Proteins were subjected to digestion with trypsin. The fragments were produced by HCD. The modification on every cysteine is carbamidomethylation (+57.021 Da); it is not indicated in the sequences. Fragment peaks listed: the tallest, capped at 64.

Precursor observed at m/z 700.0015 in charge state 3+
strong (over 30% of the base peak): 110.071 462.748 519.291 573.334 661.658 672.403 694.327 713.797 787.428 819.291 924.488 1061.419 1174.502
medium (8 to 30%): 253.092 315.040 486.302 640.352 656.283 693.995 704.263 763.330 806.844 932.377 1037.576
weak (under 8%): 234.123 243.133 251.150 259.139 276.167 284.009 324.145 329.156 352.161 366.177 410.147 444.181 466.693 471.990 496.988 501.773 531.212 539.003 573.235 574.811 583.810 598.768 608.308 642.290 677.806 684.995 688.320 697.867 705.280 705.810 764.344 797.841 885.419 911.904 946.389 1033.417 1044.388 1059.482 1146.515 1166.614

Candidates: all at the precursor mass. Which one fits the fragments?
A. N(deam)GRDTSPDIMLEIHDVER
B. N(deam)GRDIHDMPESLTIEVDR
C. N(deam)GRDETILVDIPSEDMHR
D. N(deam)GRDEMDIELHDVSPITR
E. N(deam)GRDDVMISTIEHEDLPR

Select D (N(deam)GRDEMDIELHDVSPITR). Matches (b and y ions) = 3 for A, 4 for B, 4 for C, 28 for D and 3 for E.

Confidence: 0.99
Labelled peaks:
110.071 → Imm-H
243.133 → int. IE
251.150 → int. LH
253.092 → int. HD
259.139 → y2-17
276.167 → y2
329.156 → b3
352.161 → int. HDV
366.177 → int. LHD
410.147 → b7^2+
444.181 → b4
462.748 → y8^2+
466.693 → b8^2+
486.302 → y4
519.291 → y9^2+
531.212 → b9^2+
573.334 → y5
574.811 → y10-18^2+
583.810 → y10^2+
640.352 → y11^2+
656.283 → b11^2+
661.658 → y17^3+
672.403 → y6
693.995 → prec-18^3+
694.327 → prec-17^3+
697.867 → y12^2+
704.263 → b6
705.280 → b12-17^2+
713.797 → b12^2+
763.330 → b13^2+
787.428 → y7
797.841 → b14-18^2+
806.844 → b14^2+
819.291 → b7
885.419 → y15^2+
924.488 → y8
932.377 → b8
1033.417 → a9
1037.576 → y9
1044.388 → b9-17
1061.419 → b9
1146.515 → a10
1166.614 → y10
1174.502 → b10